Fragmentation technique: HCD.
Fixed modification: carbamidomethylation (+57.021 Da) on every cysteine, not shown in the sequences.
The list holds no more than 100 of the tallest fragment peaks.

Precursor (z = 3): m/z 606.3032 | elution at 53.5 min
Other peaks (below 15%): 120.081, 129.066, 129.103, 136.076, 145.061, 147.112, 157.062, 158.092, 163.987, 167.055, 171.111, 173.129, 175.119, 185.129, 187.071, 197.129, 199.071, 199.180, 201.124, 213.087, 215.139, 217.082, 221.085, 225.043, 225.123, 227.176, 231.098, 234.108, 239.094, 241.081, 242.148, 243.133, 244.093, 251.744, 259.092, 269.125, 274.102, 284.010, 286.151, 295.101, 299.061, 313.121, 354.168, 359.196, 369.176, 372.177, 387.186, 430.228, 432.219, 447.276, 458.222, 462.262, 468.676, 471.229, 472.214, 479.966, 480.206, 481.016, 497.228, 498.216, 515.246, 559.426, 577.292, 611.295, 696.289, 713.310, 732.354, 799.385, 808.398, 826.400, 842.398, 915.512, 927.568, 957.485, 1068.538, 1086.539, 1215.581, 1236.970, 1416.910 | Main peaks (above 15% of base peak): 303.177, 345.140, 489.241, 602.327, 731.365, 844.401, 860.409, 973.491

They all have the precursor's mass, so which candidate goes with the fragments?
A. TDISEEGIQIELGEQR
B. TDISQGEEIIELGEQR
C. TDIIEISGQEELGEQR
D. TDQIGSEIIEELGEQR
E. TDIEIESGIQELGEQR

Option: D; peptide: TDQIGSEIIEELGEQR. Count the b and y ions that match: 9 for A, 9 for B, 11 for C, 16 for D and 9 for E.

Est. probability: 99%
Assigned peaks: y1 (175.119); y2 (303.177); y3 (432.219); y4 (489.241); y5 (602.327); y6 (731.365); y7 (860.409); y8 (973.491); b2 (217.082); b3 (345.140); b4 (458.222); b5 (515.246); b8 (844.401); b9 (957.485); b10 (1086.539); b11 (1215.581); y1-17 (158.092); y2-17 (286.151); y4-18 (471.229); y4-17 (472.214); y7-18 (842.398); b2-18 (199.071); b5-18 (497.228); b5-17 (498.216); b7-18 (713.310); b8-18 (826.400); a4 (430.228); int. GS (145.061); int. IG (171.111); int. GE (187.071); int. II-28 (199.180); int. EI-28 (215.139); int. EI-18 (225.123); int. II (227.176); int. EE-28 (231.098); int. EE-18 (241.081); int. QI (242.148); int. EI (243.133); int. DQ (244.093); int. EE (259.092); int. GSE (274.102); int. IEE-18 (354.168); int. IEE (372.177); int. IGSE (387.186)